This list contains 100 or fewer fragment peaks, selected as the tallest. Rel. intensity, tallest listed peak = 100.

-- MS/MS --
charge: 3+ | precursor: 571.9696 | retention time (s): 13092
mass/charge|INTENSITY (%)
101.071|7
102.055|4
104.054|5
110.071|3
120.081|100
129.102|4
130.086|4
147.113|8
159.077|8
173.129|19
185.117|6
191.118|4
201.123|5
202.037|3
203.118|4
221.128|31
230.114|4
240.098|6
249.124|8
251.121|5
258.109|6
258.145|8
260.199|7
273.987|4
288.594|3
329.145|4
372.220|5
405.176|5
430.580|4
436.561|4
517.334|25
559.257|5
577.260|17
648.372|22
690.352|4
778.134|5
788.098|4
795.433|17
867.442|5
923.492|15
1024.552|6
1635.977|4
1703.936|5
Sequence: TFEQALTGAFMSAVIK
Confidence: 0.99
Other contenders: nothing close
Calculated monoisotopic mass: 1712.8807 Da | Mass error: +3.6 ppm | Explained intensity: 78% | Bond coverage: 9 of 15 | Protein's organism: Homo sapiens | Observed mass: 1712.887 Da | Residues the ladder does not order: T1-F2, E3-A5, G8-A9, S12-V14
Peak identities: {"101.07": "Q immonium", "102.06": "E immonium", "104.05": "M immonium", "120.08": "F immonium", "129.10": "y1-H2O", "130.09": "y1-NH3", "147.11": "y1", "159.08": "int(TG)", "221.13": "a2", "230.11": "int(TGA)", "240.10": "int(EQ-H2O)", "249.12": "b2", "258.11": "int(EQ)", "258.15": "int(SAV)", "260.20": "y2", "329.15": "int(EQA)", "405.18": "int(FEQ)", "517.33": "y5", "559.26": "b5-H2O", "577.26": "b5", "648.37": "y6", "690.35": "b6", "795.43": "y7", "923.49": "y9", "1024.55": "y10"}

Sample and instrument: The sample originates from Homo sapiens. Recorded for this sample: material: formalin-fixed paraffin-embedded tumor tissue; clinical group: diffuse large B-cell lymphoma; mixed: patient tumor and super-SILAC cell line standard; extract: tryptic peptides, strong anion exchange fractionation. Digestion protease: trypsin. The spectra were recorded with HCD fragmentation.